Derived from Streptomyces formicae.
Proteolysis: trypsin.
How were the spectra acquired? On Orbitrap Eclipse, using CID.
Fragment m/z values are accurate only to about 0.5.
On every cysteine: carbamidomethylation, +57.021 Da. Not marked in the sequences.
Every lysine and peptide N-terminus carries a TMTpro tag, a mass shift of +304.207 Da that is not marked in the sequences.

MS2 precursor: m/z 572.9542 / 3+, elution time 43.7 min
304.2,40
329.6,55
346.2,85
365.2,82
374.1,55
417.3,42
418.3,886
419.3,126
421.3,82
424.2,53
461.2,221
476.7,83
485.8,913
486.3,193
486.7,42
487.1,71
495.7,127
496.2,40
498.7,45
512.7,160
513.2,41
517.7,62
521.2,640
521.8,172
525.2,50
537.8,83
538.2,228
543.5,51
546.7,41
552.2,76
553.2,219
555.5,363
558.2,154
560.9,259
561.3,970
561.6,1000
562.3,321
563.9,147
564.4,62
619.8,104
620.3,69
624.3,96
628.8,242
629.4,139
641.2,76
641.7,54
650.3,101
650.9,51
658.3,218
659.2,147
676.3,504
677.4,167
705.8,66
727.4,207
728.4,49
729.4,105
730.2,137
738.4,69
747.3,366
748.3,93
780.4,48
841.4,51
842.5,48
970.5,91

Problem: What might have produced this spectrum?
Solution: {"LPPDNEANTDGNR": "99%"}

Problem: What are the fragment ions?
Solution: {"346.2": "y_3", "461.2": "y_4", "676.3": "y_6", "747.3": "y_7", "374.1": "y_7²⁺", "495.7": "y_9²⁺", "553.2": "y_10²⁺", "650.3": "y_12²⁺", "418.3": "b_1", "727.4": "b_4", "841.4": "b_5", "970.5": "b_6", "485.8": "b_6²⁺", "521.2": "b_7²⁺", "628.8": "b_9²⁺", "658.3": "y_6-H2O", "329.6": "y_6-H2O²⁺", "729.4": "y_7-H2O", "365.2": "y_7-H2O²⁺", "476.7": "b_6-H2O²⁺", "619.8": "b_9-H2O²⁺", "705.8": "b_11-H2O²⁺", "419.3": "b_1 isotope", "677.4": "y_6 isotope", "728.4": "b_4 isotope", "748.3": "y_7 isotope"}

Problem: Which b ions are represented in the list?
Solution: b1, b4, b5, b6, b7 and b9.